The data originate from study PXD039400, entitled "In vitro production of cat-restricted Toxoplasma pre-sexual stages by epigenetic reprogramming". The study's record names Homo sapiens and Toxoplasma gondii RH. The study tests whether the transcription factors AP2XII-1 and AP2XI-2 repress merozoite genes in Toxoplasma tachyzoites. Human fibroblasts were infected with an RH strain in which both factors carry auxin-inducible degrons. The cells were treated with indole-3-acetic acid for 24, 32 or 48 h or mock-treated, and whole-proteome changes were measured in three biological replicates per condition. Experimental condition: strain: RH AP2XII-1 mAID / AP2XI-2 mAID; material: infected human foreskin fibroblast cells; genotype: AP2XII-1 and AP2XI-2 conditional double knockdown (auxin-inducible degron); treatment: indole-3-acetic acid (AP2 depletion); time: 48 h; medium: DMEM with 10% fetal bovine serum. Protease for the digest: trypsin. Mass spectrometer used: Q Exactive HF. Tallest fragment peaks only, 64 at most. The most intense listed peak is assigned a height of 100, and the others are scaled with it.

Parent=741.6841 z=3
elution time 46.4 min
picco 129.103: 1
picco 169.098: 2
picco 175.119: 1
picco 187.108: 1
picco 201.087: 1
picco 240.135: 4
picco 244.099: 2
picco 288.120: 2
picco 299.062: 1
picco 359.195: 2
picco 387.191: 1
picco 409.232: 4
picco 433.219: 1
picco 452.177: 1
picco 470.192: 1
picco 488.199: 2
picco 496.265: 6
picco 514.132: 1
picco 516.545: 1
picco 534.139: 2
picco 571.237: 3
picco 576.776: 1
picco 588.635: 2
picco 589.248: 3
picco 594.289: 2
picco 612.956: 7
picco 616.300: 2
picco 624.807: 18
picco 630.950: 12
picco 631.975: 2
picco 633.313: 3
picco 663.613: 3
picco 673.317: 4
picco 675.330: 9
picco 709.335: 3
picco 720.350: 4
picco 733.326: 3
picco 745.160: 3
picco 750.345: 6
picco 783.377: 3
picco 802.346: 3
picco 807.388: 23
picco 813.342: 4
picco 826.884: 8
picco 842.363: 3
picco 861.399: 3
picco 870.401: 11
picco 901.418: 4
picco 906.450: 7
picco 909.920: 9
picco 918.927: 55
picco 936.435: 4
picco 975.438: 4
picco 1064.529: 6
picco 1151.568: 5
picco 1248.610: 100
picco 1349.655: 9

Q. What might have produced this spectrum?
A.
* VSAEPSSSETPSSAVSSHSPHR [firm, 99%]

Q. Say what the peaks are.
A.
175.119	y1+ +R
409.232	y3+ +PH
496.265	y4+ +S
633.313	y5+ +H
720.350	y6+ +S
807.388	y7+ +S
906.450	y8+ +V
1064.529	y10+ +SA
1151.568	y11+ +S
1248.610	y12+ +P
624.807	y12++
1349.655	y13+ +T
675.330	y13++
783.377	y15++ +SE
826.884	y16++ +S
870.401	y17++ +S
918.927	y18++ +P
187.108	b2+ +VS
387.191	b4+ +AE
975.438	b10+
616.300	y5-NH3+
861.399	y17-H2O++
909.920	y18-H2O++
169.098	b2-H2O+
240.135	b3-H2O+
359.195	a4+
201.087	AE internal
288.120	SAE internal
488.199	PSSSE internal
589.248	PSSSET internal

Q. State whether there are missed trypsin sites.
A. No missed sites.

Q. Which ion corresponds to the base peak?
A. m/z: 1248.610 | Ion: y12+ | Description: the last 12 residues (PSSAVSSHSPHR), charge 1+

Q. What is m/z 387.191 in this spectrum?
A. The signal at m/z 387.191 is annotated b4+: the first 4 residues (VSAE), charge 1+.

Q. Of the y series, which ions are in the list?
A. y1, y3, y4, y5, y6, y7, y8, y10, y11, y12, y13, y15, y16, y17 and y18.